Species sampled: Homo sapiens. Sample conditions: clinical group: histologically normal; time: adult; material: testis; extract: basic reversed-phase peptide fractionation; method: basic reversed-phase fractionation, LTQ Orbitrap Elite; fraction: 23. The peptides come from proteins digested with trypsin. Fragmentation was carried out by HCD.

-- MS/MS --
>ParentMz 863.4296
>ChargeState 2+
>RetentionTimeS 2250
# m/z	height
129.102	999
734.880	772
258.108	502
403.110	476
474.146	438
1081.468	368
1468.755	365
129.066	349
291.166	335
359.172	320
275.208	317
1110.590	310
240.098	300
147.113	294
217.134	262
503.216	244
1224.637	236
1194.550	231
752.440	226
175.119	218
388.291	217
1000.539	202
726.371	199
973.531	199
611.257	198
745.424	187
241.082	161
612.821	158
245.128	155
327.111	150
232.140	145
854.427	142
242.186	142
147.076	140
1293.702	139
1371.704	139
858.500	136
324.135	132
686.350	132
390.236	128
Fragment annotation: 147.11 [y1 +K] | 275.21 [y2 +K] | 388.29 [y3 +L] | 745.42 [y6 +NNE] | 858.50 [y7 +I] | 973.53 [y8 +D] | 1110.59 [y9 +H] | 1224.64 [y10 +N] | 612.82 [y10++] | 1371.70 [y11 +F] | 686.35 [y11++] | 1468.76 [y12 +P] | 734.88 [y12++] | 258.11 [b2 +EQ] | 129.10 [y1-H2O] | 726.37 [y12-NH3++] | 240.10 [b2-H2O] | 241.08 [b2-NH3] | 854.43 [p-H2O++] | 217.13 [internal-PF-CO] | 242.19 [internal-LK] | 245.13 [internal-PF] | 359.17 [internal-PFN] | 611.26 [internal-PFNHD]
Matches:
* EQPFNHDINNELKK	99%
Precursor error: -2.1 ppm
Source protein: Inactive peptidyl-prolyl cis-trans isomerase FKBP6 (FKBP6, O75344)
Position in protein: 282-295
Neutral mass: 1724.845 Da
Order not fixed by the main ion series: E1-Q2, N9-E11